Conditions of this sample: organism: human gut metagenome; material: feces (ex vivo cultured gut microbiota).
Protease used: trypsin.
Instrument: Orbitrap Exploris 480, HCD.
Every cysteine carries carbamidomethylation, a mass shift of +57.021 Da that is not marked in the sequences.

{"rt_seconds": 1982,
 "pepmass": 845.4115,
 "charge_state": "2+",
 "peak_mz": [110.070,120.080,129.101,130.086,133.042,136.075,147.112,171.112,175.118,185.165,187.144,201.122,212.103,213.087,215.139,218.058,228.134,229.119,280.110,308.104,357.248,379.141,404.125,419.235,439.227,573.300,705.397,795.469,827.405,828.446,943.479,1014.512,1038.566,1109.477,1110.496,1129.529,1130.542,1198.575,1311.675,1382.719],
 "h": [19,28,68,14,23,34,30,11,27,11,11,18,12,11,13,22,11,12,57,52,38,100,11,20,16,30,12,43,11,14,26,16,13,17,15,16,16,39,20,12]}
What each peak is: 147.112: y1, 357.248: y3, 795.469: y7, 1038.566: y9, 1198.575: y10, 1311.675: y11, 1382.719: y12, 308.104: b2, 379.141: b3, 129.101: y1-H2O, 130.086: y1-NH3, 133.042: a1, 280.110: a2, 212.103: internal PN, 228.134: internal VQ, 404.125: internal CNE, 439.227: internal PNVQ, 120.080: imm(F)
Matches:
1. CFAICNEPNVQPLK [almost certain]
Chemical formula: C73H116N20O22S2; Precursor mass error: +4.1 ppm; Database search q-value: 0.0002; Measured neutral mass: 1688.808 Da